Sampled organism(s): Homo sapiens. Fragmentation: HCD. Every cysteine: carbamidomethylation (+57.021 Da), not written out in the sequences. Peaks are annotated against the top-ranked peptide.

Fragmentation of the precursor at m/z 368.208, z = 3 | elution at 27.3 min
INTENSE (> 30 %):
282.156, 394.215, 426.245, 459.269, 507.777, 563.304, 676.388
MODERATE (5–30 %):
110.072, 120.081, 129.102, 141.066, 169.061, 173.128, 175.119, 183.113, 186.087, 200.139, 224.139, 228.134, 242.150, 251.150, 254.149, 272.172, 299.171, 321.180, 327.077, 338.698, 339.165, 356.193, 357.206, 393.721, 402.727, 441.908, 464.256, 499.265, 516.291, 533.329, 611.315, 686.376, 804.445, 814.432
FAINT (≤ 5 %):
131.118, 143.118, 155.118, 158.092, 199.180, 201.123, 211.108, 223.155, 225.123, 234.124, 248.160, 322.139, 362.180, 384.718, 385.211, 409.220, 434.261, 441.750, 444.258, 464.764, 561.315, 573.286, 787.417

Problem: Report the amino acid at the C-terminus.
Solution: R, arginine.

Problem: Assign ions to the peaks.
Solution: {"y1": 175.119, "y2": 272.172, "y4": 426.245, "y5": 563.304, "y5++": 282.156, "y6": 676.388, "y6++": 338.698, "y7": 804.445, "y7++": 402.727, "y8++": 459.269, "y9++": 516.291, "b2": 186.087, "b3": 299.171, "y7-NH3": 787.417, "y7-NH3++": 394.215, "y9-NH3++": 507.777, "b2-NH3": 169.061, "b4-H2O": 409.220, "a2": 158.092, "internal-NI-CO": 200.139, "internal-LH-CO": 223.155, "internal-NI": 228.134, "internal-IQ": 242.150, "internal-LH": 251.150, "internal-NIQ": 356.193, "H immonium": 110.072}

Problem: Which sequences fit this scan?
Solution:
  ANIQLHGPPR (confident, 99%)